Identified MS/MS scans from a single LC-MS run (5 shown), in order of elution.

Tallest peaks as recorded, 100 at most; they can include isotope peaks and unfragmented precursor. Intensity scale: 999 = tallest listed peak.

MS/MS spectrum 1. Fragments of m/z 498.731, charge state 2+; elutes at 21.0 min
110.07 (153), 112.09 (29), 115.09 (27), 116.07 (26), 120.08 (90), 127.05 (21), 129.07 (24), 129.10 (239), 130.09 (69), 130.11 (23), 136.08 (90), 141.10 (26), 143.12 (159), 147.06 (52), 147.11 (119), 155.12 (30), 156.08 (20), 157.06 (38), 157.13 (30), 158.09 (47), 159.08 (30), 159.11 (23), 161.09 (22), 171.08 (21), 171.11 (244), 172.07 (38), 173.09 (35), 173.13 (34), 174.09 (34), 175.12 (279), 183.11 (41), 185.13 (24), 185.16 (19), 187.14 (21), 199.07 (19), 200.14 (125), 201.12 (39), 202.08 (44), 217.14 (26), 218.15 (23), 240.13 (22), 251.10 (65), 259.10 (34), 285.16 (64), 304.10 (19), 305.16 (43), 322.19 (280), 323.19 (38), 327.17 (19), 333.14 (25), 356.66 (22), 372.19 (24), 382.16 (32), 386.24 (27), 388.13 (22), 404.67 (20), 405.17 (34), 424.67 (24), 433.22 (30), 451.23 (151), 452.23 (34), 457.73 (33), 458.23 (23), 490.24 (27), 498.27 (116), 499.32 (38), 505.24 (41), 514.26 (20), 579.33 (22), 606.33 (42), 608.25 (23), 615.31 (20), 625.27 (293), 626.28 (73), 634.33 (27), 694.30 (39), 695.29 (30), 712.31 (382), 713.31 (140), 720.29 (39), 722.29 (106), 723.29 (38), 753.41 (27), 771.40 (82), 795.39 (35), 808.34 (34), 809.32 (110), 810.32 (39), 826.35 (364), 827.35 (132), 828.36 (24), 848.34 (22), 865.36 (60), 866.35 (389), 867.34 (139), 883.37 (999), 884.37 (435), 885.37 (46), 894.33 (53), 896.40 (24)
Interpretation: LGNSC[+71.0371]EFR, 0.90
Neutral mass: 995.447 Da
Assigned peaks: imm R-NH3 at 112.09; imm F at 120.08; a2 at 143.12; y1-NH3 at 158.09; b2 at 171.11; int(GN) at 172.07; int(NS-CO) at 174.09; y1 at 175.12; int(NS) at 202.08; int(GNS) at 259.10; b3 at 285.16; int(C[+71.0371]E) at 304.10; y2-NH3 at 305.16; y2 at 322.19; y2 isotope at 323.19; y5 2+ at 356.66; b4 at 372.19; y6-H2O 2+ at 404.67; y6-NH3 2+ at 405.17; y3-H2O at 433.22; y3 at 451.23; y3 isotope at 452.23; y4 at 625.27; y4 isotope at 626.28; y5-H2O at 694.30; y5 at 712.31; y5 isotope at 713.31; y6-H2O at 808.34; y6-NH3 at 809.32; y6 at 826.35; y6 isotope at 827.35; y7-H2O at 865.36; y7-NH3 at 866.35; y7 at 883.37; y7 isotope at 884.37; y7 2nd isotope at 885.37

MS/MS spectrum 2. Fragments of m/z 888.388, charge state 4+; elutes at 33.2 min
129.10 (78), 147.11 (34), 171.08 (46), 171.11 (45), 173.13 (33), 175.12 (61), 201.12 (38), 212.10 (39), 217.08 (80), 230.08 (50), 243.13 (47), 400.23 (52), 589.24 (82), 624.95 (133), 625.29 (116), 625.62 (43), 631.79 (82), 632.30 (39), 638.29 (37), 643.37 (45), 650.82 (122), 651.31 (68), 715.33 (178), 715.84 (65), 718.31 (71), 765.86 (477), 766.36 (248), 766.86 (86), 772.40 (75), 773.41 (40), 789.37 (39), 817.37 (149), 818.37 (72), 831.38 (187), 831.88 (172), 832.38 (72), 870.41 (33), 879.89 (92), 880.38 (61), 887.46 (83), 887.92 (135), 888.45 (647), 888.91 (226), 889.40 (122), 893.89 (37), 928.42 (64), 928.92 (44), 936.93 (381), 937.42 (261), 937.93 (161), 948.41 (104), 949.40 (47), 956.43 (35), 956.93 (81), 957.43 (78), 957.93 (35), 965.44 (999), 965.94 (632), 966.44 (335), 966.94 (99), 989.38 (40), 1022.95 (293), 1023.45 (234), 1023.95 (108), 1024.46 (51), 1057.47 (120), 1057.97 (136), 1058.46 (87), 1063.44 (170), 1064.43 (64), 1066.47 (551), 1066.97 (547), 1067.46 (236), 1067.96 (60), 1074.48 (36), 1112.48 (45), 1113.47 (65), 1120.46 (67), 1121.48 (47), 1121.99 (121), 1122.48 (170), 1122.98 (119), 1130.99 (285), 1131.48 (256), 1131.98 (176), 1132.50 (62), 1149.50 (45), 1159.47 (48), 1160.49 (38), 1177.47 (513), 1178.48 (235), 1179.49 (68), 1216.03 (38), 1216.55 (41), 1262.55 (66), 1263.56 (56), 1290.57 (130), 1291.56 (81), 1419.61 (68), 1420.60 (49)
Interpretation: TDEDRTVMDGGLESDGPNMTENGLEDESRPQR, 0.99
Matched intensity: 74%
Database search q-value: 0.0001
Neutral mass: 3549.523 Da
Assigned peaks: int(GL) at 171.11; int(TV-CO) at 173.13; y1 at 175.12; int(TV) at 201.12; int(PN) at 212.10; b2 at 217.08; int(DGG) at 230.08; int(LE) at 243.13; y3 at 400.23; b11 2+ at 589.24; y16 3+ at 624.95; y16 3+ isotope at 625.29; y16 3+ 2nd isotope at 625.62; y5 at 643.37; y11 2+ at 650.82; y11 2+ isotope at 651.31; y12 2+ at 715.33; b6 at 718.31; y13 2+ at 765.86; y13 2+ isotope at 766.36; y13 2+ 2nd isotope at 766.86; y6 at 772.40; y6 isotope at 773.41; b7 at 817.37; b7 isotope at 818.37; y14 2+ at 831.38; y14 2+ isotope at 831.88; y14 2+ 2nd isotope at 832.38; y7-NH3 at 870.41; y15-NH3 2+ at 879.89; y16-NH3 2+ at 928.42; y16-NH3 2+ isotope at 928.92; y16 2+ at 936.93; y16 2+ isotope at 937.42; y16 2+ 2nd isotope at 937.93; b8 at 948.41; y17-H2O 2+ at 956.43; y17-NH3 2+ at 956.93; y17-NH3 2+ isotope at 957.43; y17-NH3 2+ 2nd isotope at 957.93; y17 2+ at 965.44; y17 2+ isotope at 965.94; y17 2+ 2nd isotope at 966.44; y17 2+ 3rd isotope at 966.94; y18 2+ at 1022.95; y18 2+ isotope at 1023.45; y18 2+ 2nd isotope at 1023.95; y18 2+ 3rd isotope at 1024.46; y19-H2O 2+ at 1057.47; y19-H2O 2+ isotope at 1057.97; y19-H2O 2+ 2nd isotope at 1058.46; b9 at 1063.44; y19 2+ at 1066.47; y19 2+ isotope at 1066.97; b10 at 1120.46; y20-H2O 2+ at 1121.99; y20 2+ at 1130.99; b11-H2O at 1159.47; b11 at 1177.47; b11 isotope at 1178.48; b11 2nd isotope at 1179.49; y22 2+ at 1216.03; b12 at 1290.57; b13 at 1419.61

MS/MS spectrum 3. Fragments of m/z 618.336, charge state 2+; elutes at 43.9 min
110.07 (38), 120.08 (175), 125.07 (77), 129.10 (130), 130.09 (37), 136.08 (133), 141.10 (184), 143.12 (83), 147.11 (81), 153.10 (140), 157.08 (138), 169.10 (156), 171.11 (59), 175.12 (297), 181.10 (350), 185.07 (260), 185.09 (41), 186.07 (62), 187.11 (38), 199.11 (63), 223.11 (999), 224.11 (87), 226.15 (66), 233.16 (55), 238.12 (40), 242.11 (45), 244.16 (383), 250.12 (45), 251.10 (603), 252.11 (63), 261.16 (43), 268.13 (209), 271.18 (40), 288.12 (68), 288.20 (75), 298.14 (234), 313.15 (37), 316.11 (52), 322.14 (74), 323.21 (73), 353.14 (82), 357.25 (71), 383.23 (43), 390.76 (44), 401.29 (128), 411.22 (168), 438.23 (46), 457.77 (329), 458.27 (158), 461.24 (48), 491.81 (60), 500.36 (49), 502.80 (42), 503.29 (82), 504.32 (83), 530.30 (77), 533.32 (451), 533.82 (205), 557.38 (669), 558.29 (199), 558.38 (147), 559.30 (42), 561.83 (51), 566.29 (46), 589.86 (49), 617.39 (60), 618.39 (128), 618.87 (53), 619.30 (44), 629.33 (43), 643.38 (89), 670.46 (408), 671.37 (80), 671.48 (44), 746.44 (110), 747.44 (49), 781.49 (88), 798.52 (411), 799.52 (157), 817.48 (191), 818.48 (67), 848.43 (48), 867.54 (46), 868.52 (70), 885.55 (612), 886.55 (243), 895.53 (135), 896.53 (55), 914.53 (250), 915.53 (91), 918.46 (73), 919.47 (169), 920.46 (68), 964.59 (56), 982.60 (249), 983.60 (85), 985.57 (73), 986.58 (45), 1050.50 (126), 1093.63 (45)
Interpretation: SYAPAEIFLPK, 0.99
Matched intensity: 37%
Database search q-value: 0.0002
Neutral mass: 1234.657 Da
Assigned peaks: imm F at 120.08; y1-H2O at 129.10; y1-NH3 at 130.09; imm Y at 136.08; y1 at 147.11; a2 at 223.11; a2 isotope at 224.11; y2-H2O at 226.15; y2 at 244.16; b2 at 251.10; b2 isotope at 252.11; int(PAE) at 298.14; b3 at 322.14; y3 at 357.25; int(PAEI) at 411.22; y8 2+ at 457.77; y8 2+ isotope at 458.27; int(AEIF) at 461.24; y4 at 504.32; int(PAEIF) at 558.29; int(PAEIF) isotope at 559.30; int(PAEIFL) at 671.37; y6 at 746.44; y6 isotope at 747.44; y7 at 817.48; y7 isotope at 818.48; y8 at 914.53; y8 isotope at 915.53; y9 at 985.57; y9 isotope at 986.58

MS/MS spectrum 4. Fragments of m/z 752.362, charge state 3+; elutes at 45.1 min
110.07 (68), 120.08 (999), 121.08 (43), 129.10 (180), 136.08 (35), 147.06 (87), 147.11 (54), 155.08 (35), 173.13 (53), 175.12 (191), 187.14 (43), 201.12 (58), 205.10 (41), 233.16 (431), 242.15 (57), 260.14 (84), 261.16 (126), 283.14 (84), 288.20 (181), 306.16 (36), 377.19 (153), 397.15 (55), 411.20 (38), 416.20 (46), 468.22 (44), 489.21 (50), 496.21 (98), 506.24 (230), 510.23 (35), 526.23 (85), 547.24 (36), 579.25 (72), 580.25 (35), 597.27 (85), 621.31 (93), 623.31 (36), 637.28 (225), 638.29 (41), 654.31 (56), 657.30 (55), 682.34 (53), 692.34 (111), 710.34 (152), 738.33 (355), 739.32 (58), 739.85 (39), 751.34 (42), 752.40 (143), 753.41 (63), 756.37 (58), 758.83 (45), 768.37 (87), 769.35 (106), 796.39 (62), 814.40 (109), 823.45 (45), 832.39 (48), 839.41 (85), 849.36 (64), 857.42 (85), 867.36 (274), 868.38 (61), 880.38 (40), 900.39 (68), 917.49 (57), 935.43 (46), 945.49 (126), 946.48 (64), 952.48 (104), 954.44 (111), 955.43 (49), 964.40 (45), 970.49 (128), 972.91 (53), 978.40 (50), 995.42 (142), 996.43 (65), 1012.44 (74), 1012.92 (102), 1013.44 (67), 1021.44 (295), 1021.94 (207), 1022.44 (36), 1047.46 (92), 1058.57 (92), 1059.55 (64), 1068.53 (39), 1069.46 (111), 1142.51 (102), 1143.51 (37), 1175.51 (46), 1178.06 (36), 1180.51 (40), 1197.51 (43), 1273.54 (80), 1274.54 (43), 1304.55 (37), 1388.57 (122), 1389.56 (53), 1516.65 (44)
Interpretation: C[+71.0371]SVIRDSLLQDGEFSMDLR, 0.90
Neutral mass: 2254.064 Da
Assigned peaks: imm F at 120.08; imm F isotope at 121.08; a1 at 147.06; y1 at 175.12; y2 at 288.20; y9-H2O 2+ at 526.23; y5 at 621.31; y6 at 768.37; b7-H2O at 814.40; b7 at 832.39; y7-NH3 at 880.38; a8 at 917.49; b8 at 945.49; b8 isotope at 946.48; y8 at 954.44; b9 at 1058.57; y9 at 1069.46; y10-NH3 at 1180.51; y10 at 1197.51

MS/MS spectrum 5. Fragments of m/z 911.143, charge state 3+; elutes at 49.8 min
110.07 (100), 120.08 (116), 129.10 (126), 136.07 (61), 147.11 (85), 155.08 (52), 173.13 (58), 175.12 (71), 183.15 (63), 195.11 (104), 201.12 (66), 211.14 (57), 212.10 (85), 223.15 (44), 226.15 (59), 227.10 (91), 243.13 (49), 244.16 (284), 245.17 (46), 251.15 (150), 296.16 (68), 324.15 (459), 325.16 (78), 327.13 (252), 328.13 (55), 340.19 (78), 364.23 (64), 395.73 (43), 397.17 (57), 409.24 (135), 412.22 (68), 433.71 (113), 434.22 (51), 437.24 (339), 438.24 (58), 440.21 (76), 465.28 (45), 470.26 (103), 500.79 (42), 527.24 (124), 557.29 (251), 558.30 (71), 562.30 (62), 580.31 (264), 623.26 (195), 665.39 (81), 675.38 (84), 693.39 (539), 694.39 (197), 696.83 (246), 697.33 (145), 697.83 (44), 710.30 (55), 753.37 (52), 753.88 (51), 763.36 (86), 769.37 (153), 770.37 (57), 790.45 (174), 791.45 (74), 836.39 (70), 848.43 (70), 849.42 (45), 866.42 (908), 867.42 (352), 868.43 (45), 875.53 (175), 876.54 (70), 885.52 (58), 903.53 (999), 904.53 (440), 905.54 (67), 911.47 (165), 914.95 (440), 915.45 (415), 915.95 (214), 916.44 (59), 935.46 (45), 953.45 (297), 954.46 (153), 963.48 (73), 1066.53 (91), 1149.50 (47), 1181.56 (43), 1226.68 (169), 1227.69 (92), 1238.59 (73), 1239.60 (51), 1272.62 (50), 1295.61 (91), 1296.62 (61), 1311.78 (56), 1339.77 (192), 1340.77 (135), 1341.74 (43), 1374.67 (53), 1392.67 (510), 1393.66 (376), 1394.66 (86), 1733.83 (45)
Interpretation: HLLTDLPLPPELPGGDLSPPDSPEPK, 0.99
Matched intensity: 90%
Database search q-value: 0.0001
Neutral mass: 2730.407 Da
Assigned peaks: imm H at 110.07; y1-H2O at 129.10; y1 at 147.11; int(PG) at 155.08; int(LS-CO) at 173.13; int(LP-CO) at 183.15; int(PP) at 195.11; int(LS) at 201.12; int(LP) at 211.14; int(PGG) at 212.10; a2 at 223.15; y2-H2O at 226.15; int(PE) at 227.10; int(EL) at 243.13; y2 at 244.16; y2 isotope at 245.17; b2 at 251.15; int(PPE) at 324.15; int(PPE) isotope at 325.16; int(PGGD) at 327.13; int(PGGD) isotope at 328.13; int(PEL) at 340.19; b3 at 364.23; b7 2+ at 395.73; int(SPPD) at 397.17; y8 2+ at 433.71; y8 2+ isotope at 434.22; int(LPPE) at 437.24; int(LPPE) isotope at 438.24; int(PGGDL) at 440.21; b4 at 465.28; y4 at 470.26; b9 2+ at 500.79; int(PGGDLS) at 527.24; y5 at 557.29; y5 isotope at 558.30; b5-H2O at 562.30; b5 at 580.31; int(PPDSPE) at 623.26; a6 at 665.39; b6-H2O at 675.38; b6 at 693.39; b6 isotope at 694.39; y14 2+ at 696.83; y14 2+ isotope at 697.33; y14 2+ 2nd isotope at 697.83; y15 2+ at 753.37; y15 2+ isotope at 753.88; y7 at 769.37; y7 isotope at 770.37; b7 at 790.45; b7 isotope at 791.45; y8 at 866.42; y8 isotope at 867.42; y8 2nd isotope at 868.43; a8 at 875.53; a8 isotope at 876.54; b8-H2O at 885.52; b8 at 903.53; b8 isotope at 904.53; b8 2nd isotope at 905.54; y18 2+ at 914.95; y18 2+ isotope at 915.45; y18 2+ 2nd isotope at 915.95; y18 2+ 3rd isotope at 916.44; y9 at 953.45; y9 isotope at 954.46; y10 at 1066.53; y11 at 1181.56; b11 at 1226.68; b11 isotope at 1227.69; y12 at 1238.59; y13 at 1295.61; b12 at 1339.77; b12 isotope at 1340.77; y14-H2O at 1374.67; y14 at 1392.67; y14 isotope at 1393.66; y14 2nd isotope at 1394.66

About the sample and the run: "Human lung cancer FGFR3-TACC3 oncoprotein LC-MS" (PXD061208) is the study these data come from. Origin (species): Homo sapiens. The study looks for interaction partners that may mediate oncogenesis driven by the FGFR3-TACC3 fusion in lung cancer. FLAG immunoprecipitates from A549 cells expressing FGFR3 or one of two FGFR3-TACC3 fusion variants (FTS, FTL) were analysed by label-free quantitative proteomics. The digestion used trypsin. Spectra from Orbitrap Exploris 480, fragmentation method HCD.